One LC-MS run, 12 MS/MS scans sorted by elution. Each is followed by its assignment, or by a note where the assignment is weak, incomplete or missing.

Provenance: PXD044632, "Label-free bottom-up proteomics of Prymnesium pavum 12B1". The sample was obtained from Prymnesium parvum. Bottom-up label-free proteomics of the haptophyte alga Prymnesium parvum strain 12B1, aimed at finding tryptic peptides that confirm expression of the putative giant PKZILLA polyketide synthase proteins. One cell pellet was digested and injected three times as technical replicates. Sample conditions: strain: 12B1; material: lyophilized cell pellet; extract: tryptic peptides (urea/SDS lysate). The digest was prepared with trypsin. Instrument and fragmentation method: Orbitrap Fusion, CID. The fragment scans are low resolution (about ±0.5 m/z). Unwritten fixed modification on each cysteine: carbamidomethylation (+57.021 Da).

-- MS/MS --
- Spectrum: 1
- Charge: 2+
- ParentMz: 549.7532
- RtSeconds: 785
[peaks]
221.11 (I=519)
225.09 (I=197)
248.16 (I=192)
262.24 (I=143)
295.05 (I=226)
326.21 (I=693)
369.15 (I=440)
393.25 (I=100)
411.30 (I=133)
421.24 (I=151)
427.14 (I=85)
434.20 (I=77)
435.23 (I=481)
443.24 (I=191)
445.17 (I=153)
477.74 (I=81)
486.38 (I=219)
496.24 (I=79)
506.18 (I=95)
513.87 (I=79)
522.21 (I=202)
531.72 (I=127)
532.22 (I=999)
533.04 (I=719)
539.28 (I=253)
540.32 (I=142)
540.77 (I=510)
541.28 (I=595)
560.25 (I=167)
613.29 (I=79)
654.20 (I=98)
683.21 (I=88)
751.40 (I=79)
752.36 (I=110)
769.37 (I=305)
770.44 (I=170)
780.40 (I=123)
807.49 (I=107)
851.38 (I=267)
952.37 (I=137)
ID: SGGKDDGYATK
Probability: 99%
Error: -6.4 ppm
Matched intensity: 29%
Interpreted peaks:
mz,ion
540.77,precursor-H2O++
769.37,y7
851.38,b9
539.28,y5
248.16,y2
770.44,y7 iso1
560.25,b6
445.17,b5
952.37,b10
780.40,b8
752.36,y7-NH3 or a8
654.20,y6
506.18,y10++
427.14,b5-H2O
477.74,y9++
751.40,y7-H2O

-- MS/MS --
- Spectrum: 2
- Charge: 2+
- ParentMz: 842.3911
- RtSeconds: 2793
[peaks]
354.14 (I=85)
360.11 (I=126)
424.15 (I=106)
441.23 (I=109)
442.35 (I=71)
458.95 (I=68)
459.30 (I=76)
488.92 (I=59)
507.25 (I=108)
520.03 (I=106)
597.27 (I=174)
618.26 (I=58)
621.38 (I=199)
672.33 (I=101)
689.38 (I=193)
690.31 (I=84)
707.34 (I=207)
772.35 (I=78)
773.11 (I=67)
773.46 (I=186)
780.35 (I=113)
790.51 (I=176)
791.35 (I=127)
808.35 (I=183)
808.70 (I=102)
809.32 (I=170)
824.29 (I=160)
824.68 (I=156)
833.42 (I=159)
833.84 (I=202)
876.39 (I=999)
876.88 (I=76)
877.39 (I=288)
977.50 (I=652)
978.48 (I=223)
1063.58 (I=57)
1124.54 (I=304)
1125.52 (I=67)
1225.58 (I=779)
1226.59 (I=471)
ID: TSNGVTFTPSATNSN(deam)GK
Probability: 75%
Runners-up: TSNGVTFTPSATN(deam)SNGK - 10%
Interpreted peaks (best match):
mz,ion
876.39,y9
1225.58,y12
977.50,y10
1226.59,y12 iso1
1124.54,y11
978.48,y10 iso1
707.34,b7
621.38,y6
689.38,b7-H2O
808.35,b8
833.42,precursor-H2O++
360.11,b4
780.35,a8
441.23,b5-H2O
459.30,b5
1125.52,y11 iso1
1063.58,b11

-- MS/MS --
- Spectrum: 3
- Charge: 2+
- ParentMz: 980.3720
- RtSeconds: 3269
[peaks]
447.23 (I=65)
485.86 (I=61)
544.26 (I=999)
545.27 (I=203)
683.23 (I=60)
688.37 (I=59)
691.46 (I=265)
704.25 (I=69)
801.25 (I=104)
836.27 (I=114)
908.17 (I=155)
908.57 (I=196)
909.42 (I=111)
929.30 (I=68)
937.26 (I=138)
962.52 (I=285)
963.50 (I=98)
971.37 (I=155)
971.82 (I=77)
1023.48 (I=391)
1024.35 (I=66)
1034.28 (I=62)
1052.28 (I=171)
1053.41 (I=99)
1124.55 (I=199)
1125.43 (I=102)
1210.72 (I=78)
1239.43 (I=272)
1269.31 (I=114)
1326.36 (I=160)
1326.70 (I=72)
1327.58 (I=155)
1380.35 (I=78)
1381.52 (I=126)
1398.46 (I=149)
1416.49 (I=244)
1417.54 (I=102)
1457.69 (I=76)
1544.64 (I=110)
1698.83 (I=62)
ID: NDEGSMSDTN(deam)GCFPGQSR
Probability: 98%
Error: -3.9 ppm
Matched intensity: 77%
Interpreted peaks:
mz,ion
544.26,y5
1023.48,y9
1239.43,y11
691.46,y6
1416.49,b13
545.27,y5 iso1
1124.55,y10
908.57,y8
1052.28,b10
1326.36,y12
971.37,precursor-H2O++
1398.46,b13-H2O
937.26,b9
836.27,b8
1269.31,b12
909.42,y8 iso1
1544.64,y14
801.25,y15++
1125.43,y10 iso1
1417.54,b13 iso1
1053.41,b10 iso1
1457.69,y13
704.25,b7-NH3
447.23,y4
1034.28,b10-H2O
1698.83,b16

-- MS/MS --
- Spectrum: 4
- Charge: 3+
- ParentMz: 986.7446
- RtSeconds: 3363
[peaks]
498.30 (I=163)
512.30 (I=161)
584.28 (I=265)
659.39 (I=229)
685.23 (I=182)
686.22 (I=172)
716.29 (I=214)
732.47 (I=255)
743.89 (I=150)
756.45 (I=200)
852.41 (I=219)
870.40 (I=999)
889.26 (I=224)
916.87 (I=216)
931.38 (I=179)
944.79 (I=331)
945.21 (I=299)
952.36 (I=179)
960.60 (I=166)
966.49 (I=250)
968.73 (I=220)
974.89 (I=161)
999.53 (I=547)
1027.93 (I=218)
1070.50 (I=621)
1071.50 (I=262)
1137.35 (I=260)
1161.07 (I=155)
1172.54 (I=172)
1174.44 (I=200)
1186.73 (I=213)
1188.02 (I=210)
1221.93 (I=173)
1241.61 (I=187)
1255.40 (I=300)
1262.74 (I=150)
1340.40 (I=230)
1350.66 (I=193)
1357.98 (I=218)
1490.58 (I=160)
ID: EADAEAEAEGKADDETAGQAENATGN(-nh3)GEPK
Probability: 35%
Interpreted peaks:
mz,ion
870.40,y9
1070.50,y11
999.53,y10
944.79,b19++
1255.40,y13
584.28,y6
1071.50,y11 iso1
1137.35,b23++
852.41,b17++ or y9-H2O
1357.98,b28++
716.29,b7
1186.73,y24++
1188.02,b24++
756.45,y8
685.23,y7
1221.93,y25++
1172.54,b12
498.30,b5-H2O

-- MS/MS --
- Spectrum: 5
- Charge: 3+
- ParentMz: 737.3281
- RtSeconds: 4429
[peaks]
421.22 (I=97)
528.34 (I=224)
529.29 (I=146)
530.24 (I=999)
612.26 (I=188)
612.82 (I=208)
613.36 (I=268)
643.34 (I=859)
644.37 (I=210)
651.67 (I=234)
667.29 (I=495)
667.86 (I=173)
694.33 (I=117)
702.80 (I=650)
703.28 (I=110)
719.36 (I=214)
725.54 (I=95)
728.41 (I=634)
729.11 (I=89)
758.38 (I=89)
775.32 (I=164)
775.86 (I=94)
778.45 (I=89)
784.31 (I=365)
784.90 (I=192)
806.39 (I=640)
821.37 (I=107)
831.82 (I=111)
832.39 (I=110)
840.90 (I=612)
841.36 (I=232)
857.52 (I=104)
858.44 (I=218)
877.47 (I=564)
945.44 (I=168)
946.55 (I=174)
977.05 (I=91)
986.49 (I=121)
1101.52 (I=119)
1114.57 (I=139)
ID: HNMYSAGDETNLAYLPNN(deam)GK
Probability: 70%
Runners-up: HNMYSAGDETNLAYLPN(deam)NGK - 10%
Interpreted peaks (best match):
mz,ion
530.24,y5
643.34,y6
702.80,b13++
806.39,y7
840.90,b15++
877.47,y8
667.29,b12++
784.31,b14++
644.37,y6 iso1
946.55,b17++
775.32,b14-H2O++
831.82,b15-H2O++
725.54,y13++

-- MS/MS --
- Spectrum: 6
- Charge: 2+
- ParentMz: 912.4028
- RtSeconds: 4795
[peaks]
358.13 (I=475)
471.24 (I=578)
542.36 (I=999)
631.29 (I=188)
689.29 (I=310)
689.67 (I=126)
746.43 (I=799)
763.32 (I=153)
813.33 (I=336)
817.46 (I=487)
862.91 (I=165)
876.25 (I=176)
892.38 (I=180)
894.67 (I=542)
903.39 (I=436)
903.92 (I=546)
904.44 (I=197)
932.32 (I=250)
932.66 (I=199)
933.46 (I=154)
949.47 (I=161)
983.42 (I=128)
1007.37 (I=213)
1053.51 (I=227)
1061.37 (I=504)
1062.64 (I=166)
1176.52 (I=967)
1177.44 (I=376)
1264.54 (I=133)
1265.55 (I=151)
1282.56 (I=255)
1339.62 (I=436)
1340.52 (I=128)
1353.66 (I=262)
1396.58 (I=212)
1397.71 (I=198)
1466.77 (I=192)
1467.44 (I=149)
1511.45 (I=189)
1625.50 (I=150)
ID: VVDNGYDEDAGFAIN(-nh3)GGK
Probability: 70%
Interpreted peaks:
mz,ion
542.36,y6
1176.52,y12
746.43,y8
471.24,y5
1061.37,y11
817.46,y9
358.13,y4
903.39,precursor-H2O++
1339.62,y13
1177.44,y12 iso1
813.33,y16++
689.29,y7
1353.66,b13
1282.56,b12
932.32,y10
1007.37,b9
1396.58,y14
1397.71,y14 iso1
1466.77,b14
631.29,b6-NH3
892.38,b8
862.91,y17++
763.32,b7
1265.55,b12-NH3
1264.54,b12-H2O
1340.52,y13 iso1

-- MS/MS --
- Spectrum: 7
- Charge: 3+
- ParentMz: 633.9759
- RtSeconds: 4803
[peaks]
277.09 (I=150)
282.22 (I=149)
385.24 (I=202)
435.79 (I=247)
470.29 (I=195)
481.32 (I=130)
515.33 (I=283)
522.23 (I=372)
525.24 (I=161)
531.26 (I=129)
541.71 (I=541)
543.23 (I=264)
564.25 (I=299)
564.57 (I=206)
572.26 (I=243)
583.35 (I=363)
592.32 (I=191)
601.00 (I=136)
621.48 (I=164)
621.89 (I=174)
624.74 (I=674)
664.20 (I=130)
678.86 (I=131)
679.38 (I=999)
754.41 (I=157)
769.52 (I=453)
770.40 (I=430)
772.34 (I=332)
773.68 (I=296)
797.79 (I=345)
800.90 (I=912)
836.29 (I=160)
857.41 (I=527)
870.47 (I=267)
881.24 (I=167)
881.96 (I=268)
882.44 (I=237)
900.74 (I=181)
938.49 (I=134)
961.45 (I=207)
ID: VSLGWSSPSEPNHVFQ(deam)K
Probability: 55%
Runners-up: VSLGWSSPSEPN(deam)HVFQK - 40%
Interpreted peaks (best match):
mz,ion
679.38,y12++
800.90,y14++
857.41,y15++
522.23,y4
772.34,y13++
564.25,b11++
870.47,y7
543.23,b5
435.79,y7++
572.26,y15+++
592.32,y10++
621.48,b12++
525.24,b5-H2O
282.22,b3-H2O

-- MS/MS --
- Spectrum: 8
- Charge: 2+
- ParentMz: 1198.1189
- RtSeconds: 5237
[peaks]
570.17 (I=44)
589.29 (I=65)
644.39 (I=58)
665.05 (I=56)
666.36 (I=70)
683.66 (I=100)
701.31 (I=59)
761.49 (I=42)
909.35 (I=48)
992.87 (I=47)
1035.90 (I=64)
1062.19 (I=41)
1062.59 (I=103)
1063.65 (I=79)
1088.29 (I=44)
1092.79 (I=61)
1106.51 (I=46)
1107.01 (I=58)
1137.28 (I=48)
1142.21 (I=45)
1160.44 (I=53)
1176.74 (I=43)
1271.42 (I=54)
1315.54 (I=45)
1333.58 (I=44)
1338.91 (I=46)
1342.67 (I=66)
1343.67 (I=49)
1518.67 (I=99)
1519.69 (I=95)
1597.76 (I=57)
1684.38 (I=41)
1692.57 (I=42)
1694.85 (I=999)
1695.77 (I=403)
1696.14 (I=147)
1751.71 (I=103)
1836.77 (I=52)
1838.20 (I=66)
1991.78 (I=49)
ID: VLSSTAAAPP(ox)AAAAAAAEDVPASLTR
Probability: 30%
Runners-up: VLSSTAAAP(ox)PAAAAAAAEDVPASLTR - 5%
Interpreted peaks (best match):
mz,ion
1694.85,y18
1695.77,y18 iso1
1751.71,b20
1342.67,y14
701.31,b8
644.39,y6
1597.76,y17
1271.42,y13
1836.77,y20
1343.67,y14 iso1
1106.51,b13-H2O

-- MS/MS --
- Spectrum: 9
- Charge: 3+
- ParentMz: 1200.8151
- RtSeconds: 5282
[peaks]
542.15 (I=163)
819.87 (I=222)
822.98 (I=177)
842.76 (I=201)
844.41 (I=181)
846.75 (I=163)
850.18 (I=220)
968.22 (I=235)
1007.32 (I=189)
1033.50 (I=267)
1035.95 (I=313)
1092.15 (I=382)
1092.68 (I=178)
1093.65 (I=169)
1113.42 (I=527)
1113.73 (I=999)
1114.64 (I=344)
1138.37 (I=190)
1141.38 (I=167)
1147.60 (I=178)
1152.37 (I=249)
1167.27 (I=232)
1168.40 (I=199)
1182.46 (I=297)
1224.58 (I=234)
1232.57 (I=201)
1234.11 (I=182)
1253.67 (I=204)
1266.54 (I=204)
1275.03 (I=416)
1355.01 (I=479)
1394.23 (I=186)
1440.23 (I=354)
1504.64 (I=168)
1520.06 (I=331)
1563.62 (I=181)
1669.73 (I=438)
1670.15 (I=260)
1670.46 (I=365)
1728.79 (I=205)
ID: TCPTTCGICTPECVDSM(ox)AECPGWAHLGECVK selected as M+1
Probability: 55%
Runners-up: TCPTTCGICTPECVDSMAECP(ox)GWAHLGECVK selected as M+1 - 20%; TCPTTCGICTP(ox)ECVDSMAECPGWAHLGECVK selected as M+1 - 10%
Interpreted peaks (best match):
mz,ion
1113.73,y29+++
1355.01,y23++
1669.73,y29++
1275.03,y22++
1440.23,y25++
1520.06,y26++
1033.50,b9-H2O
1152.37,b10
1224.58,y21++
1167.27,y20-H2O++ or y30+++
1253.67,y11
1504.64,b26++

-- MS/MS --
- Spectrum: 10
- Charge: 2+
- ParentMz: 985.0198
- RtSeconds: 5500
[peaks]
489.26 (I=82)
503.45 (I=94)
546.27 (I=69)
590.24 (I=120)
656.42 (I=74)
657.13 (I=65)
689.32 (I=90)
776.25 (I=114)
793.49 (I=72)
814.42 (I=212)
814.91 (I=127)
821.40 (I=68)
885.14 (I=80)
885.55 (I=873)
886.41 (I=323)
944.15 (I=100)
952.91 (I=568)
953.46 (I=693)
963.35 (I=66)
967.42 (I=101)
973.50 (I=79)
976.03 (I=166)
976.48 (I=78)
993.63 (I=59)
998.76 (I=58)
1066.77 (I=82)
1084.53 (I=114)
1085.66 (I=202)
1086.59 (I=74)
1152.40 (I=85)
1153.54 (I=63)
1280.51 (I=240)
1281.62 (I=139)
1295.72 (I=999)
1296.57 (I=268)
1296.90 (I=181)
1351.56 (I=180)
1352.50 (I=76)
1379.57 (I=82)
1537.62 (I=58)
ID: (fo)-VVDM(ox)GKPISIPVGEGTLGR
Probability: 85%
Error: -5.1 ppm
Matched intensity: 68%
Interpreted peaks:
mz,ion
1295.72,y13
885.55,y9
953.46,b9-H2O
886.41,y9 iso1
1296.57,y13 iso1
1280.51,b12
814.42,y16++
1085.66,y11
976.03,precursor-H2O++
1281.62,b12 iso1
1084.53,b10
503.45,y5
689.32,y7
1066.77,b10-H2O
489.26,b4
1086.59,y11 iso1
656.42,b6-H2O
546.27,b5
657.13,b6-NH3
998.76,y10

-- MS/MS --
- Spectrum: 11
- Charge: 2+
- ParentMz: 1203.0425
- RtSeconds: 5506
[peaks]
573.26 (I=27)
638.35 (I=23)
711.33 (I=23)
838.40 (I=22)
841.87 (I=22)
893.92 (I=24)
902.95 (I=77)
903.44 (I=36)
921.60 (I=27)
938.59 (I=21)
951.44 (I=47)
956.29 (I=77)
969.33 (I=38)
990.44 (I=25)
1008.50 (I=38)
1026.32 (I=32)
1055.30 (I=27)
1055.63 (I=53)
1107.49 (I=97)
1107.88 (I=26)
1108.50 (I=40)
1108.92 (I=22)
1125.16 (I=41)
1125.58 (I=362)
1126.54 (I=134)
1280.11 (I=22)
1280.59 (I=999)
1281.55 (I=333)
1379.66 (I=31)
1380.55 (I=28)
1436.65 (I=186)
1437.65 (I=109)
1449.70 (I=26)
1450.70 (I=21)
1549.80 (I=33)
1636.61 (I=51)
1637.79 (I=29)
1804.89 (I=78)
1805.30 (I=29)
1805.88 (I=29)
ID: none found

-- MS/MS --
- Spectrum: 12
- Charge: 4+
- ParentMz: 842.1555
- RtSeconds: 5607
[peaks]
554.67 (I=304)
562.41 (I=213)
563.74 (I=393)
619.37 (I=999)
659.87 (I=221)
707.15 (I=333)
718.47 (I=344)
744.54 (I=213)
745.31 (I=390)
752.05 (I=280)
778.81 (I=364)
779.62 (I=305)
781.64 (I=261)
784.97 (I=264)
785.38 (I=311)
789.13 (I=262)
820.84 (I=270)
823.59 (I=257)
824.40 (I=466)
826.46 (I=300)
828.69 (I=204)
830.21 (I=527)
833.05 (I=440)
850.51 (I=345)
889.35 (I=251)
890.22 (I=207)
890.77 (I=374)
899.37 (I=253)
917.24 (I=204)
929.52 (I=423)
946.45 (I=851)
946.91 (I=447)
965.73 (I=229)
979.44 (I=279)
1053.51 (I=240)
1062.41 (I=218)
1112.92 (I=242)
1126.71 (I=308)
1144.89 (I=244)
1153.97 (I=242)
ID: TP(ox)GHPEFGWTPGVESTTGPLGQGIGNGVGMAAAAK
Probability: 25%
Runners-up: TPGHPEFGWTP(ox)GVESTTGPLGQGIGNGVGMAAAAK - 5%
Interpreted peaks (best match):
mz,ion
619.37,y7
946.45,y11
929.52,y21++
563.74,b10++
718.47,y8
785.38,y18++
1126.71,b10
899.37,b17++
889.35,y10
1153.97,b23++
562.41,y6